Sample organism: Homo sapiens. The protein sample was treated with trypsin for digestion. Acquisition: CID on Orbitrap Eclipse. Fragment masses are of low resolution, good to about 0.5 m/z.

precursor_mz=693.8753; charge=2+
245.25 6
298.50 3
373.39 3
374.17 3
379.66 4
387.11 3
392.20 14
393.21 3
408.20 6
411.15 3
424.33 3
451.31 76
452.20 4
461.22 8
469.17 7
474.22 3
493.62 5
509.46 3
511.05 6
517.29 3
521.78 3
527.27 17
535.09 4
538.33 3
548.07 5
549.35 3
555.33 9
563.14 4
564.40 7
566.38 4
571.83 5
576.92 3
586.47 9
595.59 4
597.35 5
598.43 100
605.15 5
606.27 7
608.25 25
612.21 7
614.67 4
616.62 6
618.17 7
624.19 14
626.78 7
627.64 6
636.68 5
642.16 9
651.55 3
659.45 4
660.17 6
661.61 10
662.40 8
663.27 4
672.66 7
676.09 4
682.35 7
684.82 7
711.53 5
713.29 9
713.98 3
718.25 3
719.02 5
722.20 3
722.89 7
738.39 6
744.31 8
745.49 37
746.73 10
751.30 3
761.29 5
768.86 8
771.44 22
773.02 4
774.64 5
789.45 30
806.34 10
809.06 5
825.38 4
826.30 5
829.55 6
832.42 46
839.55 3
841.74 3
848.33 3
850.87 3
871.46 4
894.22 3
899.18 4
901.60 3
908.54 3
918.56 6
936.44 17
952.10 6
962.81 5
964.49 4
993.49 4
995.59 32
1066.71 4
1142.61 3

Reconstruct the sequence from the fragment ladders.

Since the precursor at m/z 693.8753 has charge 2+, its neutral mass is 1385.736 Da.

y fragments, read from the C-terminus, starting with one water and one proton (19.018):
y1 451.31: +432.29 = K(+304.21)
y2 598.43: +147.12 = F
y3 745.49: +147.06 = F
y4 832.42: +86.93 = S
y5 995.59: +163.17 = Y
y6 1142.61: +147.02 = F
Spacing between the final y ion and MH+: 244.13 = a gap consistent with D + E, or F + P, or L/I + M, or M(+15.99) + P

b series read N-terminus first; origin at a proton (1.007):
b2 245.25: +244.24 = a gap consistent with D + E, or F + P, or L/I + M, or M(+15.99) + P
b3 392.20: +146.95 = F
b4 555.33: +163.13 = Y
b6 789.45: +234.12 = a gap consistent with A + Y, or F + S, or H + P, or M(+15.99) + S
b7 936.44: +146.99 = F
Whole peptide (MH+, less water) minus the last b ion: 432.29 = K(+304.21)

What the steps support is [244.24]FYSFFK[TMTpro]; they leave the rest open.

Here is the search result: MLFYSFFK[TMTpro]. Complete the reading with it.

ML accounts for the 244.24 gap (calc. 244.125).
The peptide's calculated mass is 1385.738 Da.

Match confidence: confident
Peak assignments:
* 245.25 = b2
* 374.17 = b3-18
* 392.20 = b3
* 393.21 = b3+i
* 451.31 = y1
* 452.20 = y1+i
* 527.27 = a4
* 555.33 = b4
* 598.43 = y2
* 745.49 = y3
* 771.44 = b6-18
* 789.45 = b6
* 832.42 = y4
* 936.44 = b7
* 995.59 = y5
* 1142.61 = y6